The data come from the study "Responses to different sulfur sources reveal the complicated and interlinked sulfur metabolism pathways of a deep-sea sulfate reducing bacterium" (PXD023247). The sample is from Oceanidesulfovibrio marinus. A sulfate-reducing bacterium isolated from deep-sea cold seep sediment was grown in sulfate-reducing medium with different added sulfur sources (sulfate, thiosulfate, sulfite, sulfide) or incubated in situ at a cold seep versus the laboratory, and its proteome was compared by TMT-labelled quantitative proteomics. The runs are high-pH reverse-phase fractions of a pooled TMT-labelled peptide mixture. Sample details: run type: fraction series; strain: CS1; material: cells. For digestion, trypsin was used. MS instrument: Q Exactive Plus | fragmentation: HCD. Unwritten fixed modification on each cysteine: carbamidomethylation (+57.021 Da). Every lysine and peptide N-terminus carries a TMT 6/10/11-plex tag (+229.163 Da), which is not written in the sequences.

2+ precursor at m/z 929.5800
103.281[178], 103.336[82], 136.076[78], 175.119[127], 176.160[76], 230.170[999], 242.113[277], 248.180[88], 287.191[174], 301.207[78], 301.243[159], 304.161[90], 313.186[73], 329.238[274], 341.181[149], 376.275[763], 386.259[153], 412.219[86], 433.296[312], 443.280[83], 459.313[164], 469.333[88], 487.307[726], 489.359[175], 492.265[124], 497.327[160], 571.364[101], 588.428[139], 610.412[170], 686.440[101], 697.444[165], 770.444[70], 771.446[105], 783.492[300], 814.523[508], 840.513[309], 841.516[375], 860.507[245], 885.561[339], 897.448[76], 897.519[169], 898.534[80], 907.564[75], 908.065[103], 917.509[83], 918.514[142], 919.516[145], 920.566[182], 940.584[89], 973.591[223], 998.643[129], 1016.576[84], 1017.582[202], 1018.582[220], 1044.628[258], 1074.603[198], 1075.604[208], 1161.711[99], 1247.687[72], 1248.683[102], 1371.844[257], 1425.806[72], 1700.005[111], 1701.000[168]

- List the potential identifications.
  * VGTPLYIAPEVIK | secure, 99%

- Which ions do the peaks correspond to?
  136.08: Imm-Y
230.17: tag ion
301.24: a(1)
329.24: b(1)
376.28: y(1)
386.26: b(2)
443.28: y(6)++
459.31: a(3)
487.31: b(3)
489.36: y(2)
588.43: y(3)
697.44: b(5)
814.52: y(5)
860.51: b(6)
885.56: y(6)
920.57: prec-H2O++
973.59: b(7)
998.64: y(7)
1044.63: b(8)
1161.71: y(8)
1371.84: y(10)
Probable co-eluting peptide: GPILCFVGPPGVGK/2 at m/z 928.55, with y(2) 433.30, b(3) 497.33, b(4) 610.41, y(5) 686.44, b(5) 770.44, y(6) 783.49, y(7) 840.51, b(6) 917.51, b(7) 1016.58